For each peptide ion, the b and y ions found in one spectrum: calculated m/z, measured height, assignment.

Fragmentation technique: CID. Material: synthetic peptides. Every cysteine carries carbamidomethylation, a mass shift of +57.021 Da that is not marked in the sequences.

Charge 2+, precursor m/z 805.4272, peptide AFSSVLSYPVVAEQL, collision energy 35
-----
• mz=260.160 int=2 (y2)
• mz=389.203 int=3 (y3)
• mz=460.240 int=10 (y4)
• mz=492.245 int=5 (b5)
• mz=559.309 int=11 (y5)
• mz=605.329 int=11 (b6)
• mz=658.377 int=3 (y6)
• mz=692.361 int=15 (b7)
• mz=755.430 int=100 (y7)
• mz=855.425 int=41 (b8)
• mz=918.493 int=31 (y8)
• mz=952.477 int=1 (b9)
• mz=1005.525 int=23 (y9)
• mz=1051.546 int=10 (b10)
• mz=1118.609 int=15 (y10)
• mz=1150.614 int=14 (b11)
• mz=1217.678 int=1 (y11)
• mz=1221.651 int=4 (b12)
• mz=1304.710 int=1 (y12)
• mz=1350.694 int=6 (b13)
-----

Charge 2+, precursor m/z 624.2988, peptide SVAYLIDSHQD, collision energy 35
-----
• mz=187.108 int=8 (b2)
• mz=258.145 int=20 (b3)
• mz=262.103 int=7 (y2)
• mz=357.656 int=2 (y6^2+)
• mz=399.162 int=44 (y3)
• mz=414.198 int=2 (y7^2+)
• mz=421.208 int=23 (b4)
• mz=486.194 int=30 (y4)
• mz=493.751 int=13 (b9^2+)
• mz=495.730 int=4 (y8^2+)
• mz=531.249 int=35 (y9^2+)
• mz=534.292 int=43 (b5)
• mz=557.780 int=19 (b10^2+)
• mz=580.783 int=6 (y10^2+)
• mz=601.221 int=99 (y5)
• mz=647.376 int=30 (b6)
• mz=714.305 int=100 (y6)
• mz=762.403 int=20 (b7)
• mz=827.389 int=75 (y7)
• mz=849.435 int=15 (b8)
• mz=986.494 int=25 (b9)
• mz=990.453 int=39 (y8)
• mz=1061.490 int=60 (y9)
• mz=1114.553 int=2 (b10)
-----

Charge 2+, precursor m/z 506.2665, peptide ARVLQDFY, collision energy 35
-----
• mz=182.081 int=38 (y1)
• mz=228.146 int=5 (b2)
• mz=327.214 int=2 (b3)
• mz=329.150 int=11 (y2)
• mz=342.195 int=2 (b6^2+)
• mz=415.730 int=60 (b7^2+)
• mz=440.298 int=16 (b4)
• mz=444.177 int=12 (y3)
• mz=470.748 int=5 (y7^2+)
• mz=568.357 int=31 (b5)
• mz=572.235 int=9 (y4)
• mz=683.383 int=20 (b6)
• mz=685.319 int=6 (y5)
• mz=784.388 int=5 (y6)
• mz=830.452 int=100 (b7)
-----

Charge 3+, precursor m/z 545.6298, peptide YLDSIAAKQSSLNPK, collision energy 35
-----
• mz=277.155 int=7 (b2)
• mz=392.182 int=3 (b3)
• mz=451.259 int=2 (y8^2+)
• mz=471.293 int=2 (y4)
• mz=479.214 int=1 (b4)
• mz=486.777 int=4 (y9^2+)
• mz=495.766 int=2 (b9^2+)
• mz=522.296 int=13 (y10^2+)
• mz=539.282 int=8 (b10^2+)
• mz=558.325 int=2 (y5)
• mz=578.838 int=4 (y11^2+)
• mz=592.298 int=1 (b5)
• mz=622.354 int=9 (y12^2+)
• mz=645.357 int=4 (y6)
• mz=679.867 int=100 (y13^2+)
• mz=696.362 int=2 (b13^2+)
• mz=736.409 int=13 (y14^2+)
• mz=773.415 int=2 (y7)
-----

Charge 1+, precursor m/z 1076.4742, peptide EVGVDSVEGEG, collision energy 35
-----
• mz=385.208 int=2 (b4)
• mz=391.146 int=2 (y4)
• mz=500.235 int=3 (b5)
• mz=577.246 int=5 (y6)
• mz=587.267 int=8 (b6)
• mz=686.336 int=20 (b7)
• mz=692.273 int=5 (y7)
• mz=791.342 int=2 (y8)
• mz=815.378 int=31 (b8)
• mz=848.363 int=16 (y9)
• mz=872.400 int=11 (b9)
• mz=947.432 int=2 (y10)
• mz=1001.442 int=100 (b10)
-----

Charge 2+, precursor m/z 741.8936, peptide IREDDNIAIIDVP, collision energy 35
-----
• mz=443.250 int=3 (y4)
• mz=520.772 int=8 (b9^2+)
• mz=577.314 int=6 (b10^2+)
• mz=627.371 int=2 (y6)
• mz=629.289 int=2 (b5)
• mz=634.828 int=41 (b11^2+)
• mz=684.362 int=100 (b12^2+)
• mz=856.416 int=3 (b7)
• mz=927.453 int=4 (b8)
• mz=1040.537 int=14 (b9)
• mz=1153.621 int=4 (b10)
• mz=1268.648 int=5 (b11)
• mz=1367.717 int=7 (b12)
-----

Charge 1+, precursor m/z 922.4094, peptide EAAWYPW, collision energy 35
-----
• mz=272.124 int=1 (b3)
• mz=302.150 int=20 (y2)
• mz=458.203 int=8 (b4)
• mz=465.213 int=19 (y3)
• mz=621.267 int=100 (b5)
• mz=651.293 int=8 (y4)
• mz=718.320 int=31 (b6)
• mz=722.330 int=4 (y5)
-----

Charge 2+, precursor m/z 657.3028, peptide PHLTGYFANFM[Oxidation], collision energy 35
-----
• mz=235.119 int=17 (b2)
• mz=253.640 int=2 (b5^2+)
• mz=313.122 int=68 (y2)
• mz=335.171 int=1 (b6^2+)
• mz=348.203 int=8 (b3)
• mz=408.706 int=9 (b7^2+)
• mz=427.165 int=37 (y3)
• mz=444.224 int=6 (b8^2+)
• mz=449.251 int=12 (b4)
• mz=498.202 int=40 (y4)
• mz=501.246 int=18 (b9^2+)
• mz=506.272 int=10 (b5)
• mz=574.780 int=43 (b10^2+)
• mz=608.776 int=7 (y10^2+)
• mz=645.270 int=69 (y5)
• mz=669.336 int=89 (b6)
• mz=808.333 int=12 (y6)
• mz=816.404 int=87 (b7)
• mz=865.355 int=15 (y7)
• mz=887.441 int=82 (b8)
• mz=966.403 int=18 (y8)
• mz=1001.484 int=100 (b9)
• mz=1079.487 int=9 (y9)
• mz=1148.552 int=79 (b10)
-----

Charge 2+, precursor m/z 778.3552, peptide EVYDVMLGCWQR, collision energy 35
-----
• mz=303.178 int=3 (y2)
• mz=489.257 int=19 (y3)
• mz=507.209 int=5 (b4)
• mz=606.277 int=15 (b5)
• mz=649.287 int=20 (y4)
• mz=664.300 int=17 (y10^2+)
• mz=706.309 int=100 (y5)
• mz=737.317 int=19 (b6)
• mz=819.393 int=33 (y6)
• mz=850.401 int=42 (b7)
• mz=907.423 int=12 (b8)
• mz=950.434 int=47 (y7)
• mz=1049.502 int=8 (y8)
• mz=1067.454 int=7 (b9)
• mz=1164.529 int=7 (y9)
• mz=1253.533 int=3 (b10)
• mz=1327.592 int=3 (y10)
• mz=1381.592 int=7 (b11)
-----

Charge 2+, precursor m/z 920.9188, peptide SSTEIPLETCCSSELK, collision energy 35
-----
• mz=405.162 int=5 (b4)
• mz=518.246 int=15 (b5)
• mz=563.304 int=1 (y5)
• mz=615.298 int=1 (b6)
• mz=662.300 int=7 (y11^2+)
• mz=718.842 int=6 (y12^2+)
• mz=723.334 int=2 (y6)
• mz=728.383 int=2 (b7)
• mz=833.887 int=2 (y14^2+)
• mz=857.425 int=8 (b8)
• mz=877.403 int=2 (y15^2+)
• mz=883.365 int=5 (y7)
• mz=958.473 int=2 (b9)
• mz=984.412 int=9 (y8)
• mz=1113.455 int=5 (y9)
• mz=1226.539 int=2 (y10)
• mz=1323.592 int=100 (y11)
• mz=1436.676 int=4 (y12)
• mz=1581.641 int=1 (b14)
-----

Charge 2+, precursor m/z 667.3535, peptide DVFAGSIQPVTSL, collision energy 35
-----
• mz=215.103 int=1 (b2)
• mz=219.134 int=7 (y2)
• mz=320.182 int=8 (y3)
• mz=362.171 int=6 (b3)
• mz=433.208 int=7 (b4)
• mz=490.230 int=8 (b5)
• mz=516.303 int=100 (y5)
• mz=577.262 int=9 (b6)
• mz=644.361 int=44 (y6)
• mz=690.346 int=23 (b7)
• mz=757.445 int=8 (y7)
• mz=818.404 int=72 (b8)
• mz=844.477 int=11 (y8)
• mz=901.499 int=12 (y9)
• mz=915.457 int=1 (b9)
• mz=972.536 int=10 (y10)
• mz=1014.525 int=21 (b10)
• mz=1115.573 int=24 (b11)
• mz=1119.604 int=1 (y11)
• mz=1202.605 int=3 (b12)
-----

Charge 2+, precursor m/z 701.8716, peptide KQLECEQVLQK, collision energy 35
-----
• mz=257.161 int=13 (b2)
• mz=275.171 int=14 (y2)
• mz=370.245 int=8 (b3)
• mz=388.255 int=38 (y3)
• mz=452.731 int=3 (y7^2+)
• mz=458.713 int=4 (b7^2+)
• mz=487.324 int=17 (y4)
• mz=499.287 int=19 (b4)
• mz=508.247 int=8 (b8^2+)
• mz=517.253 int=6 (y8^2+)
• mz=564.790 int=6 (b9^2+)
• mz=573.795 int=4 (y9^2+)
• mz=615.382 int=24 (y5)
• mz=628.819 int=84 (b10^2+)
• mz=637.824 int=27 (y10^2+)
• mz=659.318 int=7 (b5)
• mz=744.425 int=18 (y6)
• mz=788.361 int=18 (b6)
• mz=904.456 int=61 (y7)
• mz=916.419 int=19 (b7)
• mz=1015.488 int=75 (b8)
• mz=1033.498 int=58 (y8)
• mz=1128.572 int=76 (b9)
• mz=1146.582 int=100 (y9)
• mz=1256.630 int=41 (b10)
• mz=1274.641 int=47 (y10)
-----

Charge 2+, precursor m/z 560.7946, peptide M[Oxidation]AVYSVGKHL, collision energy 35
-----
• mz=219.080 int=31 (b2)
• mz=269.161 int=28 (y2)
• mz=318.148 int=69 (b3)
• mz=397.256 int=3 (y3)
• mz=402.224 int=5 (y7^2+)
• mz=451.758 int=15 (y8^2+)
• mz=454.277 int=30 (y4)
• mz=481.212 int=13 (b4)
• mz=487.277 int=5 (y9^2+)
• mz=495.247 int=19 (b9^2+)
• mz=553.346 int=5 (y5)
• mz=568.244 int=2 (b5)
• mz=640.378 int=38 (y6)
• mz=667.312 int=5 (b6)
• mz=724.333 int=2 (b7)
• mz=803.441 int=100 (y7)
• mz=852.428 int=6 (b8)
• mz=902.509 int=29 (y8)
• mz=973.547 int=4 (y9)
-----

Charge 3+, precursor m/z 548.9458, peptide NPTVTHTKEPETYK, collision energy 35
-----
• mz=212.103 int=14 (b2)
• mz=310.176 int=6 (y2)
• mz=313.151 int=3 (b3)
• mz=319.163 int=11 (y5^2+)
• mz=376.190 int=6 (b7^2+)
• mz=411.224 int=14 (y3)
• mz=412.219 int=6 (b4)
• mz=440.238 int=3 (b8^2+)
• mz=566.785 int=17 (y9^2+)
• mz=617.309 int=46 (y10^2+)
• mz=617.807 int=60 (b11^2+)
• mz=637.319 int=74 (y5)
• mz=650.326 int=6 (b6)
• mz=666.843 int=71 (y11^2+)
• mz=717.367 int=100 (y12^2+)
• mz=749.862 int=9 (b13^2+)
• mz=766.362 int=86 (y6)
• mz=894.457 int=6 (y7)
-----